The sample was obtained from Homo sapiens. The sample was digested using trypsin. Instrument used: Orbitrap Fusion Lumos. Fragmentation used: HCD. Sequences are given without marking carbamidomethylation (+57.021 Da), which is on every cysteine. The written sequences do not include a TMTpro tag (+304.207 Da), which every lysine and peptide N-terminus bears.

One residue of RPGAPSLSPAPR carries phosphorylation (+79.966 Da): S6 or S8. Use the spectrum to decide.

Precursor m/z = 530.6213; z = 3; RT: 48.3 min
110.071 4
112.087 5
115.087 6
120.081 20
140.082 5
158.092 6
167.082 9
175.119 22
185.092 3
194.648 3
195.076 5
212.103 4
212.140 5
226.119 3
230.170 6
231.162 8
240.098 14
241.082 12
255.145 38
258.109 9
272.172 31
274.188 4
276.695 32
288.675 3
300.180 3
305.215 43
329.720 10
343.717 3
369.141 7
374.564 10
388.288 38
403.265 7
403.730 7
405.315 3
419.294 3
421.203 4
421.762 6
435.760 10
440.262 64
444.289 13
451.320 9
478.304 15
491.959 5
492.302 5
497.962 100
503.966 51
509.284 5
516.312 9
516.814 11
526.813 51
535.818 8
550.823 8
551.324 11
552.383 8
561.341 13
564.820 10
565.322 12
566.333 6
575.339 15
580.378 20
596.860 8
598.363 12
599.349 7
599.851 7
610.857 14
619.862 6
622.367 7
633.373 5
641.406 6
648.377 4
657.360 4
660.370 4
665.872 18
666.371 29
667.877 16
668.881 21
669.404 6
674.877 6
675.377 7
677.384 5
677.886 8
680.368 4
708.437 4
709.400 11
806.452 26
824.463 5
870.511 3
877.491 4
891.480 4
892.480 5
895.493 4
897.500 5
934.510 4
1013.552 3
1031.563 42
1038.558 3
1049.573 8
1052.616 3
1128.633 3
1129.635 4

Result: site S8, RPGAPSLS(ph)PAPR. b6(2+) at 435.760, b7(2+) at 492.302 and b6 at 870.511 will fit S8 but will not fit S6.

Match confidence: 99%
Fragment ions: 175.12: y1; 272.17: y2; 440.26: y4; 231.16: b1(2+); 343.72: b4(2+); 870.51: b6; 435.76: b6(2+); 492.30: b7(2+); 158.09: y1-NH3; 255.15: y2-NH3; 509.28: y5-H3PO4; 622.37: y6-H3PO4; 709.40: y7-H3PO4; 806.45: y8-H3PO4; 403.73: y8-H3PO4(2+); 877.49: y9-H3PO4; 934.51: y10-H3PO4; 1031.56: y11-H3PO4; 598.36: b3-NH3; 669.40: b4-NH3; 1052.62: b8-H3PO4; 526.81: b8-H3PO4(2+); 575.34: b9-H3PO4(2+); 610.86: b10-H3PO4(2+); 497.96: p-H3PO4(3+); 167.08: internal-PS-H2O; 185.09: internal-PS; 226.12: internal-PGA; 112.09: immonium R-NH3; 305.22: intact tag